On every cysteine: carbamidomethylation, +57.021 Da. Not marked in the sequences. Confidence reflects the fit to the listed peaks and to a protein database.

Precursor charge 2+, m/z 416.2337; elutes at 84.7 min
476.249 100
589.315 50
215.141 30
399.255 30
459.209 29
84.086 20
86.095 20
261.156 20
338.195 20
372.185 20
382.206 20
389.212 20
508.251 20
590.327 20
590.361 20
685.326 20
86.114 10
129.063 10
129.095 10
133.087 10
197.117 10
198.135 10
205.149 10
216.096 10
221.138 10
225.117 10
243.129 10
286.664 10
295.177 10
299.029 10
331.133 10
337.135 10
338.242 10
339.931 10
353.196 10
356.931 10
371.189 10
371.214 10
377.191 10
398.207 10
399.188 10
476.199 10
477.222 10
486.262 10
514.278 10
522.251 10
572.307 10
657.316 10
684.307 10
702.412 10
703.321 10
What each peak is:
y2	261.156
y3	389.212
y4	476.249
y5	589.315
y5²⁺	295.177
y6	702.412
b2	243.129
b6	685.326
y3-NH3	372.185
y4-NH3	459.209
y5-NH3	572.307
y5-NH3²⁺	286.664
b2-H2O	225.117
b3-H2O	338.195
a2	215.141
internal SQ	216.096
imm. L/I	86.095
y5 13C	590.327
Shortlist:
  EILSQNK [uncertain]
  EIISQNK [uncertain]
Leucine and isoleucine cannot be told apart here.

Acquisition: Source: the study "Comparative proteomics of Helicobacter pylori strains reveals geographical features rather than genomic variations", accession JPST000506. Recorded for this sample: organism: Helicobacter pylori. The proteins underwent trypsin digestion.